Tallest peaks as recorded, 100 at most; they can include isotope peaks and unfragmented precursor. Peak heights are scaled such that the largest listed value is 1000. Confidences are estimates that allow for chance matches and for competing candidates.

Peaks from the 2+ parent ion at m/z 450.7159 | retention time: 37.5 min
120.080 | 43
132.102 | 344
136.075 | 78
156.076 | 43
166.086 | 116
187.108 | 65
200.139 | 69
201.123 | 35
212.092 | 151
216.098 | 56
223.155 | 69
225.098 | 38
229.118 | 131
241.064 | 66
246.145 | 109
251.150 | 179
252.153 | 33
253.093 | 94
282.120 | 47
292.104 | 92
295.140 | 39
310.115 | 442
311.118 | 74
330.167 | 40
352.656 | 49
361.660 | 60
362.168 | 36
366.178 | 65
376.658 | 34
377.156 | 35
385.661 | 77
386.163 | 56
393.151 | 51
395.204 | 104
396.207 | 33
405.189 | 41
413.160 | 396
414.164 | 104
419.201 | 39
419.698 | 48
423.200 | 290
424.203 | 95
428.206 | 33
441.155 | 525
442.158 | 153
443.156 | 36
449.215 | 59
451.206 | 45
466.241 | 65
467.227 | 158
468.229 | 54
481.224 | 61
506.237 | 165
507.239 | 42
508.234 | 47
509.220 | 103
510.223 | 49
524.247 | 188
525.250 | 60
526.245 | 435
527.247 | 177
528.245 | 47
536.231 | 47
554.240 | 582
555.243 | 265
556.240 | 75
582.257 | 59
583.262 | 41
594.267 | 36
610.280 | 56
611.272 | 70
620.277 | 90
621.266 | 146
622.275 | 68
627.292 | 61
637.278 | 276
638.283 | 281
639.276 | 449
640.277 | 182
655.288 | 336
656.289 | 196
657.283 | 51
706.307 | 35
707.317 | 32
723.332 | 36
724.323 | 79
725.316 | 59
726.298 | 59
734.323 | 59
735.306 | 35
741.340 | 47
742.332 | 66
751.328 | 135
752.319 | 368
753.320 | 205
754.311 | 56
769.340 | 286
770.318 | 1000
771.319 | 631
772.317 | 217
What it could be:
#1 MGDHLTNL - 98%
Mods: none
Molecular formula: C37H61N11O13S
Monoisotopic mass: 899.4171 Da
Precursor error: +0.2 ppm
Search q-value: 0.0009
Specificity: one end was not made by the enzyme
Peak identities: y1 (132.102), y2-NH3 (229.118), y2 (246.145), internal-GDH (310.115), internal-GDH iso1 (311.118), y3-NH3 (330.167), internal-DHL (366.178), b7-NH3^2+ (376.658), a4 (413.160), a4 iso1 (414.164), internal-GDHL (423.200), internal-GDHL iso1 (424.203), b4 (441.155), b4 iso1 (442.158), internal-HLTN (466.241), internal-DHLT (467.227), internal-DHLT iso1 (468.229), a5 (526.245), a5 iso1 (527.247), a5 iso2 (528.245), b5-H2O (536.231), b5 (554.240), b5 iso1 (555.243), b5 iso2 (556.240), a6 (627.292), b6-H2O (637.278), b6 (655.288), b6 iso1 (656.289), b7-H2O (751.328)

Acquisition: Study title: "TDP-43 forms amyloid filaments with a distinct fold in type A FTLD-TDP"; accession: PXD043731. The analysed material came from Homo sapiens. Peptides were produced with chymotrypsin as the protease. Precursors were fragmented using HCD; instrument: Orbitrap Eclipse.